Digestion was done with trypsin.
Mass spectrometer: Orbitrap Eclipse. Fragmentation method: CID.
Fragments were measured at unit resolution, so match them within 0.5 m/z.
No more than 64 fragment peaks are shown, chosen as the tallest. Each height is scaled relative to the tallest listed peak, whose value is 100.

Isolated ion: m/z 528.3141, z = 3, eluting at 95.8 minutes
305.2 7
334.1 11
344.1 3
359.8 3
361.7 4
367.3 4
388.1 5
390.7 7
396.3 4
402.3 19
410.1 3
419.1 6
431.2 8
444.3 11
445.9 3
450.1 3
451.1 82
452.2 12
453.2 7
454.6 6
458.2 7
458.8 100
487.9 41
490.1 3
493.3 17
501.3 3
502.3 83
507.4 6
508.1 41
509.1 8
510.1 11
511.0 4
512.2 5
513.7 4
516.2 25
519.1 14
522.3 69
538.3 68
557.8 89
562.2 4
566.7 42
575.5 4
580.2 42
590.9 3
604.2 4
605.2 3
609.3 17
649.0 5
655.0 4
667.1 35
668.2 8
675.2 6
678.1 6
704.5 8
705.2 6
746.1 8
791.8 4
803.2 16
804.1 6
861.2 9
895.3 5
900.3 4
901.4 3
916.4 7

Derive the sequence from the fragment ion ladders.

The precursor is at m/z 528.3141, its charge is 3+, and its neutral mass is 1581.920 Da.

In the y series, reading runs from the C-terminus and begins at water plus a proton (19.018):
y1 451.1: +432.1 = K(+304.21)
y2 580.2: +129.1 = E
y3 667.1: +86.9 = S
Mass difference, last y ion to MH+: 915.8 = residues left unassigned

Beginning at a proton (1.007), read the b ions from the N-terminus:
b ion 604.2: +603.2 = a gap that could be L/I + W, after taking off the terminal +304.21
b ion 675.2: +71.0 = A
b ion 746.1: +70.9 = A
b ion 803.2: +57.1 = G
b ion 916.4: +113.2 = L/I
The gap from the last b ion to the whole peptide (MH+, less water) is 648.5, which corresponds to residues left unassigned

These steps get as far as <603.2>AAGLSEK(tmtpro), leaving the gaps open. Read L as L or I.

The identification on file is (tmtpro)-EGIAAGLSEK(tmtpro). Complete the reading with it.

The gap of 603.2 is (tmtpro)-EGI, calculated 603.355.
Its calculated mass is 1581.922 Da, and the precursor gives 1581.920.

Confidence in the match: 0.99
Fragment assignments: 458.8 is b7^2+, 557.8 is b9-18^2+, 502.3 is b8^2+, 451.1 is y1, 522.3 is prec-18^3+, 580.2 is y2, 566.7 is b9^2+, 667.1 is y3, 402.3 is b6^2+, 493.3 is b8-18^2+, 803.2 is b6, 452.2 is y1 13C, 334.1 is y3^2+, 746.1 is b5, 668.2 is y3 13C, 916.4 is b7, 675.2 is b4, 454.6 is y6^2+, 804.1 is b6 13C, 419.1 is y5^2+, 604.2 is b3, 490.1 is y7^2+